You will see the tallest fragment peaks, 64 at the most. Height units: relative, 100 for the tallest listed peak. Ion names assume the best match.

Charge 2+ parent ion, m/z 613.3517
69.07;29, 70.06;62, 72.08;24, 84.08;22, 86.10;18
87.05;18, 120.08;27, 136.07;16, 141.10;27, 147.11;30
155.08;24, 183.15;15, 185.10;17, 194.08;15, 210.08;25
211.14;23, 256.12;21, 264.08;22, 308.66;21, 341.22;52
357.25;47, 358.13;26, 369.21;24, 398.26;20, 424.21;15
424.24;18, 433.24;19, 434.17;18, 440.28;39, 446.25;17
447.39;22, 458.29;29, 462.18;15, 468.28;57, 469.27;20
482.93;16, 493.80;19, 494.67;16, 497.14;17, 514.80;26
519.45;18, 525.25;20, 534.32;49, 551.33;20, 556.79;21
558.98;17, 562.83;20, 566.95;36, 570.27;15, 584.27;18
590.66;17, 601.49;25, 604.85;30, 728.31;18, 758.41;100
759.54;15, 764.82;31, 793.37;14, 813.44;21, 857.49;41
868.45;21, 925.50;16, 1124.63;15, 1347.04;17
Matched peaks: y1 +K = 147.11, y3 +PI = 357.25, y4 +T = 458.29, y7 +GGW = 758.41, y8 +V = 857.49, y10++ +PL = 534.32, y11 +G = 1124.63, y11++ = 562.83, b3 +TGP = 256.12, b4 +L = 369.21, b5 +V = 468.28, y4-H2O = 440.28, a4 = 341.22, imm(P) = 70.06, imm(V) = 72.08, imm(K-NH3) = 84.08, imm(L/I) = 86.10
Peptide call: TGPLVGGWTPIK, 99%
PTMs: none
Theoretical neutral mass: 1224.6867 Da
Error: +1.8 ppm
Bond coverage: 8 of 11
Observed mass: 1224.689 Da
Order taken from the database: G6-W8, P10-I11

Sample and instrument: Origin (species): Morus alba. Conditions of this sample: material: suspension culture cells; extract: total protein, phenol extraction, tryptic digest; time: 72 h. Protein cleavage by trypsin. How were the spectra acquired? On 6550 iFunnel Q-TOF LC/MS, using CID.